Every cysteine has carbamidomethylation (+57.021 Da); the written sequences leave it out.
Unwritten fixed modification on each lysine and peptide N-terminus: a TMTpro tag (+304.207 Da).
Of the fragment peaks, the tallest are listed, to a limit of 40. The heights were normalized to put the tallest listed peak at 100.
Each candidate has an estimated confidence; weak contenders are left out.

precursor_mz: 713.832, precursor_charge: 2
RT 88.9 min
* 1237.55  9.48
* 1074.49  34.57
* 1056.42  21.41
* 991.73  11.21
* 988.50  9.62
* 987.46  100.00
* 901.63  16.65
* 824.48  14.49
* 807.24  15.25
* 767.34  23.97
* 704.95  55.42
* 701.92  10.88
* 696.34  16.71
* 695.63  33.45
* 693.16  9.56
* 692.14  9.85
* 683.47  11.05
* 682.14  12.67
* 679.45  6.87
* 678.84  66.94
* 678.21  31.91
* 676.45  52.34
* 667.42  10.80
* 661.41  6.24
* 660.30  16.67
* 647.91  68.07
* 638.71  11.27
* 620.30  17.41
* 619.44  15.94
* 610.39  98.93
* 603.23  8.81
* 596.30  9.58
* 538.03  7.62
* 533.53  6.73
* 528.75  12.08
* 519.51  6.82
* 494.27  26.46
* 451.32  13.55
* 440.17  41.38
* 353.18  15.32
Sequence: GGGGSFGYSYGGG, firm
Mods: only the fixed ones | Chemical formula: C57[13C]7H88N14[15N]2O21 | Matched intensity: 40% | Neutral mass: 1425.649 Da | Peptide ends: one end was not made by the enzyme | Residues the ladder does not order: G1-S5
Interpreted peaks: y4 353.18 | y5 440.17 | y6 603.23 | y7 660.30 | y8 807.24 | b5 620.30 | b6 767.34 | b7 824.48 | b8 987.46 | b9 1074.49 | b10 1237.55 | b9-H2O 1056.42 | precursor-H2O++ 704.95 | y7 M+1 661.41 | b8 M+1 988.50

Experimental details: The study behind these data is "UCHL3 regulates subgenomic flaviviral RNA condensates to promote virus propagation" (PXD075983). The sample under study is from Homo sapiens. Sample conditions: strain: HEK293; material: streptavidin pulldown of cell lysate; extract: biotinylated proteins (BASU proximity labelling, streptavidin enrichment); mixed conditions: ZIKV sfRNA-BoxB or control RNA motif, Zika virus or mock infection. Proteins were proteolysed with trypsin. Acquisition details: instrument Q Exactive HF, fragmentation CID. The fragment scans are low resolution (about ±0.5 m/z).